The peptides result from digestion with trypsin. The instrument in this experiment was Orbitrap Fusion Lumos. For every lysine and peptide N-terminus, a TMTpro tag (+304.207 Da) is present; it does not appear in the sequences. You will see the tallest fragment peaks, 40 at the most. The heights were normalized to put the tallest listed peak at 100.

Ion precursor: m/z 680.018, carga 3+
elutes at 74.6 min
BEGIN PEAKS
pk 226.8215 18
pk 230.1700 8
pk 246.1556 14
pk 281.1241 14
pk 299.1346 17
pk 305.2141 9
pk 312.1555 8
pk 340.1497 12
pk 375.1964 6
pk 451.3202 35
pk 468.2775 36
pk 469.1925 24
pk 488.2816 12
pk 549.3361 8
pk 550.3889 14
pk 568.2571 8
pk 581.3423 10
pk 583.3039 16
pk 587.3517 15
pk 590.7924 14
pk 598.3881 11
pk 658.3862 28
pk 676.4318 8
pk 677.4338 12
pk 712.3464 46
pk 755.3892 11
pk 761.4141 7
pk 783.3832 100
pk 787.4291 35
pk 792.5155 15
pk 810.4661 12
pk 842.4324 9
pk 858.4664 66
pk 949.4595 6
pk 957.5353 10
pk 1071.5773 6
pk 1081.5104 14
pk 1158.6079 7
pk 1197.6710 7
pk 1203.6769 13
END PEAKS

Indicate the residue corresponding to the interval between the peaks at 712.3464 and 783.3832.
The separation is 71.0368, consistent with alanine (A) at residue mass 71.0371.

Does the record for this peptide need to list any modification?
Yep: deamidation on Q10.

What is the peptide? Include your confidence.
YDEAPSNVAQ[+0.9840]AVIEAR - 99%

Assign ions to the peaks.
{"246.1556": "y2", "375.1964": "y3", "488.2816": "y4", "587.3517": "y5", "658.3862": "y6", "787.4291": "y7", "858.4664": "y8", "957.5353": "y9", "1071.5773": "y10", "1158.6079": "y11", "468.2775": "b1", "583.3039": "b2", "712.3464": "b3", "783.3832": "b4", "1081.5104": "b7", "949.4595": "b6-H2O", "755.3892": "a4", "281.1241": "internal PSN-H2O", "299.1346": "internal PSN", "305.2141": "whole tag"}

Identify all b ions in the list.
b1, b2, b3, b4 and b7.